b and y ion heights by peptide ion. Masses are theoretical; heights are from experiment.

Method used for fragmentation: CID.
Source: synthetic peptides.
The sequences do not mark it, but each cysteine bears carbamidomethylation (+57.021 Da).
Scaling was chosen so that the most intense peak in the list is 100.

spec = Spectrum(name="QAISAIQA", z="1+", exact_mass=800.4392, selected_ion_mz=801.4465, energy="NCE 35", msms=[(584.340, 100, "b6"), (712.399, 91, "b7"), (471.256, 50, "b5"), (489.267, 22, "y5"), (602.351, 19, "y6"), (313.187, 12, "b3"), (400.219, 11, "b4"), (331.198, 9, "y3"), (402.235, 2, "y4"), (673.388, 1, "y7")])

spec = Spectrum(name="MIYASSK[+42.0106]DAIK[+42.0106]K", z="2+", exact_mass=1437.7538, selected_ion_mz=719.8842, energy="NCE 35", msms=[(597.822, 100, "y10^2+"), (960.536, 69, "y8"), (1194.636, 68, "y10"), (1292.656, 55, "b11"), (1031.573, 51, "y9"), (317.218, 38, "y2"), (873.504, 38, "y7"), (616.366, 34, "y5"), (1122.550, 32, "b10"), (408.195, 23, "b3"), (786.472, 21, "y6"), (245.132, 20, "b2"), (479.232, 20, "b4"), (1009.466, 18, "b9"), (430.302, 17, "y3"), (501.340, 16, "y4"), (823.402, 13, "b7"), (566.264, 11, "b5"), (938.429, 11, "b8"), (653.296, 6, "b6"), (480.772, 5, "y8^2+"), (654.364, 5, "y11^2+"), (646.831, 4, "b11^2+"), (412.205, 2, "b7^2+"), (469.718, 1, "b8^2+"), (516.290, 1, "y9^2+")])

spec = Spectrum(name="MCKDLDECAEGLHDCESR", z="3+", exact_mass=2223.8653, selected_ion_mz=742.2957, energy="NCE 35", msms=[(967.404, 100, "y16^2+"), (903.357, 74, "y15^2+"), (982.368, 33, "b16^2+"), (803.310, 32, "y6"), (845.843, 31, "y14^2+"), (731.788, 29, "y12^2+"), (666.251, 25, "y5"), (789.301, 23, "y13^2+"), (667.267, 22, "y11^2+"), (973.416, 22, "y8"), (487.211, 20, "y8^2+"), (551.224, 20, "y4"), (711.789, 19, "b12^2+"), (763.311, 17, "b6"), (1047.420, 16, "y17^2+"), (262.151, 15, "y2"), (402.159, 14, "y6^2+"), (292.078, 13, "b2"), (780.318, 11, "b13^2+"), (837.831, 10, "b14^2+"), (535.200, 8, "b4"), (648.284, 8, "b5"), (551.733, 6, "y9^2+"), (587.251, 6, "y10^2+"), (916.394, 6, "y7"), (1102.458, 6, "y9"), (1252.464, 6, "b10"), (655.247, 5, "b11^2+"), (917.847, 5, "b15^2+"), (420.173, 4, "b3"), (892.354, 4, "b7"), (1173.495, 4, "y10"), (1052.385, 3, "b8"), (1422.570, 3, "b12"), (391.194, 2, "y3"), (1025.884, 2, "b17^2+"), (1123.422, 2, "b9"), (1309.486, 2, "b11"), (1333.526, 2, "y11"), (1462.569, 2, "y12"), (276.116, 1, "y4^2+"), (458.701, 1, "y7^2+"), (526.696, 1, "b8^2+"), (562.214, 1, "b9^2+")])

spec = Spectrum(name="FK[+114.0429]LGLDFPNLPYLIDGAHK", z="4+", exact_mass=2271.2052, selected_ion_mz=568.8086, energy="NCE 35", msms=[(669.364, 100, "y12^2+"), (446.579, 55, "y12^3+"), (495.601, 16, "y13^3+"), (468.253, 15, "b7^2+"), (620.838, 14, "y11^2+"), (788.430, 10, "b6"), (935.499, 8, "b7"), (394.719, 4, "b6^2+"), (742.898, 4, "y13^2+"), (507.274, 3, "y9^2+"), (533.944, 3, "y14^3+"), (560.319, 3, "b4"), (628.340, 3, "y17^3+"), (673.403, 3, "b5"), (390.214, 2, "b2"), (516.779, 2, "b8^2+"), (800.412, 2, "y14^2+"), (337.205, 1, "b5^2+"), (527.257, 1, "y5")])